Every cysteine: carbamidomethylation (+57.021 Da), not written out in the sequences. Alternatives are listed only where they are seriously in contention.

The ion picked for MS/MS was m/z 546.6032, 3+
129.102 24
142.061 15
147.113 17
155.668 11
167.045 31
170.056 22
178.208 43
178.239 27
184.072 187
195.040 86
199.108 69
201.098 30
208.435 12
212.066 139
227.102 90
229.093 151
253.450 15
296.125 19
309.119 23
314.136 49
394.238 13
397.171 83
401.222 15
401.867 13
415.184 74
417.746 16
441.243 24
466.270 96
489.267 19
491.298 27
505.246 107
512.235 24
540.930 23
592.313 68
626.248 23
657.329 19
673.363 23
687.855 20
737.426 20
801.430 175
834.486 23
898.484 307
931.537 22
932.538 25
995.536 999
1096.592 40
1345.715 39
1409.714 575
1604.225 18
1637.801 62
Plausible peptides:
1. NNPESTPPPAKPNM[+15.9949]K - 99%
Molecular formula: C69H112N20O24S
Precursor mass error: -0.1 ppm
Matched intensity: 80%
Organism: Trichoplusia ni
Marked peaks:
- 129.10: y_1-H2O
- 147.11: y_1
- 199.11: internal TP
- 201.10: a_2
- 212.07: b_2-NH3
- 227.10: internal PE
- 229.09: b_2
- 296.13: internal PES-H2O
- 309.12: b_3-NH3
- 314.14: internal PES
- 401.22: y_7++
- 415.18: internal PEST
- 491.30: internal PPPAK
- 505.25: y_4
- 512.24: internal PESTP
- 540.93: prec-NH3+++
- 592.31: y_11++
- 626.25: b_6-NH3
- 801.43: y_7
- 834.49: y_8-CH4SO
- 898.48: y_8
- 931.54: y_9-CH4SO
- 932.54: y_9-CH4SO M+1
- 995.54: y_9
- 1096.59: y_10
- 1345.72: y_13-CH4SO
- 1409.71: y_13
- 1637.80: prec

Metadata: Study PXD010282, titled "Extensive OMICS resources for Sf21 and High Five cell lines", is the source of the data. Species in the dataset: Spodoptera frugiperda and Trichoplusia ni. The proteins were cleaved with trypsin. Fragment peaks have been charge-reduced to 1+ wherever their charge could be determined.